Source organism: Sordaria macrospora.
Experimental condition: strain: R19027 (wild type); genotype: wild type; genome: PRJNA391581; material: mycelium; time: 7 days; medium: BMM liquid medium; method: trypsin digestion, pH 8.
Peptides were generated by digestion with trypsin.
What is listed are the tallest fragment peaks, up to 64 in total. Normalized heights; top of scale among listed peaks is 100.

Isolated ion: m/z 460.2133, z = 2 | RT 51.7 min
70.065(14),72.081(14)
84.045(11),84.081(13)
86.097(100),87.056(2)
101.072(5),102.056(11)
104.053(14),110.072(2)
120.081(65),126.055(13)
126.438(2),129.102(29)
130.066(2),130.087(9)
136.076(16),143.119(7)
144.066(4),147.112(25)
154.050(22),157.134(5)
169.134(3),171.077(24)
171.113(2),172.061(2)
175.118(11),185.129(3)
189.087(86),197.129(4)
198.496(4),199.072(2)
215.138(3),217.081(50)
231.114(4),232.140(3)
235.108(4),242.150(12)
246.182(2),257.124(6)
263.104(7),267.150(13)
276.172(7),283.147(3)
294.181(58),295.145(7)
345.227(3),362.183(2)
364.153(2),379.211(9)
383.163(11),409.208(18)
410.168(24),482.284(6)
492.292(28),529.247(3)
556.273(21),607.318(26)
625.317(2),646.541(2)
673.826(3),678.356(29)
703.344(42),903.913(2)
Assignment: SEFFDFK - 0.98
PTMs: none; Molecular formula: C45H58N8O13; Mass error: -0.3 ppm; Bonds covered: 5 of 6; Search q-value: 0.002; Measured neutral mass: 918.412 Da; Cleavage: one end was not made by the enzyme
Ion assignments:
Imm-E-H2O 84.045
Imm-K-NH3 84.081
Imm-E 102.056
Imm-F 120.081
y1-H2O 129.102
y1-NH3 130.087
y1 147.112
a2 189.087
b2-H2O 199.072
b2 217.081
internal FD-CO 235.108
internal FD 263.104
internal FF-CO 267.150
y2-H2O 276.172
y2 294.181
internal FF 295.145
b3 364.153
y3 409.208
internal FFD 410.168
y4 556.273
y5 703.344